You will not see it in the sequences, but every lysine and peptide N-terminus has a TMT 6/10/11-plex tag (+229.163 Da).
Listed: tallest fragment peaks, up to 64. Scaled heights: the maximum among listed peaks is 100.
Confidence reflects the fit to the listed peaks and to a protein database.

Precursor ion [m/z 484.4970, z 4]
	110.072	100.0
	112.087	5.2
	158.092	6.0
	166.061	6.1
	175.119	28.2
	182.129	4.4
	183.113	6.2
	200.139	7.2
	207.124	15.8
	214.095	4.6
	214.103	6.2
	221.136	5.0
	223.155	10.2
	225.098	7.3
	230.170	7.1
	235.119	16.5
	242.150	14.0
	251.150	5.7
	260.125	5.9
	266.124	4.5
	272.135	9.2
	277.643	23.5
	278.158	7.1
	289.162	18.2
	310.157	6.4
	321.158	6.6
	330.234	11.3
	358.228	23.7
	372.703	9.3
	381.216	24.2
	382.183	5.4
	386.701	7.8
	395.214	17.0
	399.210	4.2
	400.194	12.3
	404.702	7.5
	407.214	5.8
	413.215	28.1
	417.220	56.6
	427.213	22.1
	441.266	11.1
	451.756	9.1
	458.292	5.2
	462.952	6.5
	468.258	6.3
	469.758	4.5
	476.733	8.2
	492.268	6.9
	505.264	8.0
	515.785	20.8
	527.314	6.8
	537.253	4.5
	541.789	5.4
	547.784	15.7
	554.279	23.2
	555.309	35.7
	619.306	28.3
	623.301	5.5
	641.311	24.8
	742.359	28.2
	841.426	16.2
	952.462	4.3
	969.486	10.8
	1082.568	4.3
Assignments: imm. H = 110.072; imm. R-NH3 = 112.087; y1-NH3 = 158.092; y1 = 175.119; internal PH-CO = 207.124; internal HI-CO = 223.155; internal SH = 225.098; intact tag = 230.170; internal PH = 235.119; internal IQ = 242.150; internal HI = 251.150; internal HQ = 266.124; y2-NH3 = 272.135; y4++ = 277.643; y2 = 289.162; y5++ = 321.158; a1 = 330.234; b1 = 358.228; y3-H2O = 399.210; y3-NH3 = 400.194; y10+++ = 407.214; y3 = 417.220; b5++ = 427.213; b2-CH4SO = 441.266; y8-NH3++ = 476.733; b2 = 505.264; y4-NH3 = 537.253; y9++ = 541.789; b7++ = 547.784; y4 = 554.279; b3-CH4SO = 555.309; b3 = 619.306; y5-H2O = 623.301; y5 = 641.311; y6 = 742.359; y7 = 841.426; y8-NH3 = 952.462; y8 = 969.486; y9 = 1082.568
Best match: QM(ox)NPHIQVTSHQNR - 99%
PTMs: oxidation on M2
Molecular formula: C77[13C]4H132N27[15N]O25S
Calculated mass: 1933.9744 Da
Error: -8.0 ppm
Cleavages seen: 13 of 13
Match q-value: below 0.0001
Taxon: Equus caballus
Order taken from the database: none

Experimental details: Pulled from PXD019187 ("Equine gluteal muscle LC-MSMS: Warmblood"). This sample is of Equus caballus origin. Experimental condition: strain: Warmblood; material: gluteus medius muscle; mixed groups: myofibrillar myopathy and control horses in one TMT10 set; extract: RIPA buffer protein extract, tryptic peptides. Proteins were proteolysed with trypsin. Source instrument: Q Exactive HF.